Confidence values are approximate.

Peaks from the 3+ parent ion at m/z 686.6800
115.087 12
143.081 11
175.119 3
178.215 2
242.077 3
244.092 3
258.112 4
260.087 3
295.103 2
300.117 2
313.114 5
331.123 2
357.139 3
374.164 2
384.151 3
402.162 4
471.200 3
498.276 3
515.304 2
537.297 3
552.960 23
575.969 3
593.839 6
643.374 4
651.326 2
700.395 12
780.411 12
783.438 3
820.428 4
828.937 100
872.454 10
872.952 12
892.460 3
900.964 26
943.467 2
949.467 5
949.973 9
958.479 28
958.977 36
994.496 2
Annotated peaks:
a2+	115.09
b2+	143.08
y1+	175.12
int DGS-H2O	242.08
int ADG	244.09
b3+	258.11
int DGS	260.09
int ADGS	331.12
int DGSP	357.14
a5+	374.16
b5-H2O+	384.15
b5+	402.16
int PC[Carbamidomethyl]NV	471.20
y4-NH3+	498.28
y4+	515.30
y9++	537.30
y10++	593.84
y11++	643.37
y12++	700.40
y13++	780.41
y14-NH3++	820.43
y14++	828.94
y15++	872.45
y15++ M+1	872.95
y16++	900.96
y17-H2O++	949.47
y17-NH3++	949.97
y17++	958.48
y17++ M+1	958.98
ID: AADGSPC[Carbamidomethyl]NVLLC[Carbamidomethyl]SVVPSRR, confident, 99%
Mods: carbamidomethylation on C7 and carbamidomethylation on C12
Elemental formula: C84H144N28O28S2
Theoretical neutral mass: 2057.0146 Da
Bond coverage: 11 of 18
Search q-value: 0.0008
Stretches of unproven order: L11-V15, P16-R18

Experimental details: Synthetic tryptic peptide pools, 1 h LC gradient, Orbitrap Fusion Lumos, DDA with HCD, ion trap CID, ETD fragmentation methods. Sample details: run type: standard; material: synthetic tryptic peptide pool. Tandem mass spectra were obtained by HCD. Source: synthetic peptides.